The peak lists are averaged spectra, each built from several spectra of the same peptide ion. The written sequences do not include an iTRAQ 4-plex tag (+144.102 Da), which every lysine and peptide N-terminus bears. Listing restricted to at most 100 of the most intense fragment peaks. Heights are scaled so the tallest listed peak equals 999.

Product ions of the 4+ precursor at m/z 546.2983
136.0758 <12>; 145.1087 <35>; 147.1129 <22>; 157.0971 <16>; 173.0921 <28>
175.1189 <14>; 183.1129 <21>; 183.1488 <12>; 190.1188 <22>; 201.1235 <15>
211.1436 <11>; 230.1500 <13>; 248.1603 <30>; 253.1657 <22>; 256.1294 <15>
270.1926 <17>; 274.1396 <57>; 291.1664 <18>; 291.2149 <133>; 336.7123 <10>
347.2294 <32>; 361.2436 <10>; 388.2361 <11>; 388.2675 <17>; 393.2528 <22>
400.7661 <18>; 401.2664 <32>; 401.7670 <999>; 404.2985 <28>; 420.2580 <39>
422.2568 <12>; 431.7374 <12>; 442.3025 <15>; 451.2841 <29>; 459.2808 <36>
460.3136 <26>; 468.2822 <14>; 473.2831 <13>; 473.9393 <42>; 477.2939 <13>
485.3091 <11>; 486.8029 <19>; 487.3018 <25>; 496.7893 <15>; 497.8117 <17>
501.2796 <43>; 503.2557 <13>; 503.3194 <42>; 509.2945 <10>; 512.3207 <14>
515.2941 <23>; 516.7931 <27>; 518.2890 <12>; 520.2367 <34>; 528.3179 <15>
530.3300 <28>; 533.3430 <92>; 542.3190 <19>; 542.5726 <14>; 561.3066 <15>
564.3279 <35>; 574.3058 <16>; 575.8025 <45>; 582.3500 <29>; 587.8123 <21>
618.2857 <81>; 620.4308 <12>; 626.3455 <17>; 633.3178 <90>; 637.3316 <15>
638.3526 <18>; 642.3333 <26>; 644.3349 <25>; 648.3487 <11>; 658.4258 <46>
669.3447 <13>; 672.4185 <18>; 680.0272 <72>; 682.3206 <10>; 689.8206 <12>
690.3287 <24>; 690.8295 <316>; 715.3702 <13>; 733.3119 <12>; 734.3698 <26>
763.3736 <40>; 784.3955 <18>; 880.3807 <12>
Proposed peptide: LNEFDKDDDIRIEK
Posterior probability: 99%
PTMs: only the fixed ones; Theoretical neutral mass: 2181.1643 Da; Intensity explained: 64%; Order taken from the database: N2-E3, I10-R11
Fragment assignments: 145.1087 -> cleaved tag, 270.1926 -> internal IR, 291.2149 -> y1, 336.7123 -> y4-NH3^2, 388.2361 -> internal DK, 393.2528 -> y5-NH3^2, 401.7670 -> y5^2, 420.2580 -> y2, 459.2808 -> y6^2, 473.2831 -> a3, 473.9393 -> y9^3, 501.2796 -> b3, 503.2557 -> internal DKD, 512.3207 -> internal IRIE, 516.7931 -> y7^2, 518.2890 -> b6^2, 533.3430 -> y3, 561.3066 -> y11^3, 574.3058 -> y8^2, 575.8025 -> b7^2, 618.2857 -> internal DKDD, 633.3178 -> b8^2, 642.3333 -> y13^3, 648.3487 -> b4, 672.4185 -> y4-NH3, 682.3206 -> b9-NH3^2, 690.8295 -> b9^2, 763.3736 -> b5

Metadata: Species of origin: Plasmodium falciparum. Fragmentation | HCD.